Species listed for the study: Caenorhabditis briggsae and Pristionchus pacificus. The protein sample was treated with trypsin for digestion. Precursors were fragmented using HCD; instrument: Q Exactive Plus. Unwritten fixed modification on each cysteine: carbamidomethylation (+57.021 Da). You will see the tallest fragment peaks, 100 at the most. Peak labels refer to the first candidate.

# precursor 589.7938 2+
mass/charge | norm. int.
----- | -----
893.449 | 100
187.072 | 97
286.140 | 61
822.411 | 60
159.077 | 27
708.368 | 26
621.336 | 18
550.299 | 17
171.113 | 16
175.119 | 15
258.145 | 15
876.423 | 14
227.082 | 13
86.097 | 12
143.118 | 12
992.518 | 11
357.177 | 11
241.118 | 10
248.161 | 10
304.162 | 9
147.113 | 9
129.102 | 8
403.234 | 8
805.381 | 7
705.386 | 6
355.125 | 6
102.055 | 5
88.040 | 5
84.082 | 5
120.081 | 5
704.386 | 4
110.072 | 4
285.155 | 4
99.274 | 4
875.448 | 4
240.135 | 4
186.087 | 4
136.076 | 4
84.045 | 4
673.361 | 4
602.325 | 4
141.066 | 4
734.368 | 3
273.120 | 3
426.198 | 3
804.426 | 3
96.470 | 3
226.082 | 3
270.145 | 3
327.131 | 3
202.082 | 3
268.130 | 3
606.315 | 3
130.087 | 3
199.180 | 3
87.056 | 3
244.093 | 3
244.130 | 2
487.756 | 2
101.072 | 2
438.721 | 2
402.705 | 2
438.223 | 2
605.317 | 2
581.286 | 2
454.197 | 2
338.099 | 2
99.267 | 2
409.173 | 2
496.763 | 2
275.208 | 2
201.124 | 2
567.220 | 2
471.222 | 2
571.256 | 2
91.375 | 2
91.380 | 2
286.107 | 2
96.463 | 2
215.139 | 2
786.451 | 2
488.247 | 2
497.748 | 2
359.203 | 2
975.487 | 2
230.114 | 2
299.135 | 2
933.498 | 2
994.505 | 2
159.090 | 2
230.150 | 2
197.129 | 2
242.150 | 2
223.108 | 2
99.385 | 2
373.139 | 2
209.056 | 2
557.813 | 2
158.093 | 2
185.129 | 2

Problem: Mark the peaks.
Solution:
| m/z | ion |
|---|---|
| 175.119 | y1 +R |
| 304.162 | y2 +E |
| 403.234 | y3 +V |
| 550.299 | y4 +F |
| 621.336 | y5 +A |
| 708.368 | y6 +S |
| 822.411 | y7 +N |
| 893.449 | y8 +A |
| 992.518 | y9 +V |
| 496.763 | y9 2+ |
| 187.072 | b2 +DA |
| 286.140 | b3 +V |
| 357.177 | b4 +A |
| 471.222 | b5 +N |
| 158.093 | y1-NH3 |
| 805.381 | y7-NH3 |
| 402.705 | y7-H2O 2+ |
| 876.423 | y8-NH3 |
| 438.223 | y8-H2O 2+ |
| 975.487 | y9-NH3 |
| 487.756 | y9-H2O 2+ |
| 488.247 | y9-NH3 2+ |
| 268.130 | b3-H2O |
| 454.197 | b5-NH3 |
| 88.040 | a1 |
| 159.077 | a2 |
| 258.145 | a3 |
| 581.286 | precursor-NH3 2+ |
| 143.118 | int. AV-CO |
| 171.113 | int. AV |
| 186.087 | int. AN |
| 202.082 | int. NS |
| 242.150 | int. AVA |
| 273.120 | int. ANS |
| 285.155 | int. VAN |
| 84.045 | E-H2O immonium |
| 87.056 | N immonium |
| 102.055 | E immonium |
| 120.081 | F immonium |
| 438.721 | y8-H2O 2+ isotope |

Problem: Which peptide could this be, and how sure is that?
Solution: DAVANSAFVER
ID confidence: 0.99